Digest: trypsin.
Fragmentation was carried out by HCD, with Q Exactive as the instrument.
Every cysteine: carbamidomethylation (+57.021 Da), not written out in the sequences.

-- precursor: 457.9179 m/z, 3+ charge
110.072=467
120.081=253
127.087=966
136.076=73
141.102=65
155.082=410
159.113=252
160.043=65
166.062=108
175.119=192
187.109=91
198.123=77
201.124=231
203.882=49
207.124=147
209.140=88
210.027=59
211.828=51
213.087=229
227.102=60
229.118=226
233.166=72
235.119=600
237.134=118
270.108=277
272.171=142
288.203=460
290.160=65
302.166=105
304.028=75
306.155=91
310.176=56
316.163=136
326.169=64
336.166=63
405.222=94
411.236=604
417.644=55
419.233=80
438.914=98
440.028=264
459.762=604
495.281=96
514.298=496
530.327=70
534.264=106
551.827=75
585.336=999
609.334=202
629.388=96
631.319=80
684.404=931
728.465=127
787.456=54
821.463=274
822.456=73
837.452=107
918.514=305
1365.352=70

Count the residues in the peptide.
It contains 13 residues.

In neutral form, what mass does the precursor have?
Take the m/z, subtract 1.00728, multiply what remains by 3, and you get 1370.732 Da.

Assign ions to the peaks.
175.119 y1
288.203 y2
514.298 y4
585.336 y5
684.404 y6
821.463 y7
411.236 y7^2
918.514 y8
459.762 y8^2
495.281 y9^2
551.827 y10^2
609.334 y11^2
438.914 y12^3
155.082 b2
270.108 b3
127.087 a2
201.124 DL-CO internal
207.124 PH-CO internal
209.140 HV-CO internal
213.087 PD internal
227.102 PE internal
229.118 DL internal
235.119 PH internal
237.134 HV internal
306.155 APH internal
326.169 PDL internal
405.222 APHV internal
631.319 PDLAPH internal
110.072 Imm-H

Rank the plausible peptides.
GPDLAPHVAPELR, probability 99%